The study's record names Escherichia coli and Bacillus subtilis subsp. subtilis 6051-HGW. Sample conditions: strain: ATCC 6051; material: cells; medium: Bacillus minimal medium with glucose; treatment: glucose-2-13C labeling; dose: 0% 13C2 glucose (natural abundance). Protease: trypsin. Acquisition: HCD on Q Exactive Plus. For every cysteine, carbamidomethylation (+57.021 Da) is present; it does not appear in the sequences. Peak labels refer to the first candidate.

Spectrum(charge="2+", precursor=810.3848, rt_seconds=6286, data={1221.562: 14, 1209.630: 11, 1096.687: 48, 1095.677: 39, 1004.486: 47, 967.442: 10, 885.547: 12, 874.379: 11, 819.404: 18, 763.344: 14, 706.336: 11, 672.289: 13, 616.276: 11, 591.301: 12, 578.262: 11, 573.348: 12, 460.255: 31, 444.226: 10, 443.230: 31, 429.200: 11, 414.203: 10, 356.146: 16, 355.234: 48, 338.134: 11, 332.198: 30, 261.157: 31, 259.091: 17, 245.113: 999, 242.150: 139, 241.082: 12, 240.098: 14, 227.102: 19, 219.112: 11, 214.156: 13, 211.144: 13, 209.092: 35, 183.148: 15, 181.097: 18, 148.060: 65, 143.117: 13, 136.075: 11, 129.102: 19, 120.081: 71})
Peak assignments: 148.060 -> y(1)+ +E, 245.113 -> y(2)+ +P, 616.276 -> y(5)+ +IEE, 242.150 -> b(2)+ +IQ, 355.234 -> b(3)+ +I, 819.404 -> b(7)+, 1004.486 -> b(9)+ +QG, 227.102 -> y(2)-H2O+, 356.146 -> y(3)-H2O+, 214.156 -> a(2)+, 219.112 -> FA internal, 241.082 -> EE-H2O internal, 259.091 -> EE internal, 261.157 -> IF internal, 332.198 -> IFA internal, 429.200 -> GIEE internal, 460.255 -> QIFA internal, 120.081 -> immonium F
Peptide call: IQIFAMDQGIEEPE (99%)
Modified residues: none
Calculated monoisotopic mass: 1618.7549 Da
Precursor mass error: +0.1 ppm
Matched intensity: 79%
Bonds covered: 6 of 13
Source protein: Swarming motility protein SwrD (swrD, C0H412)
Position in protein: 58-71
Taxon: Bacillus subtilis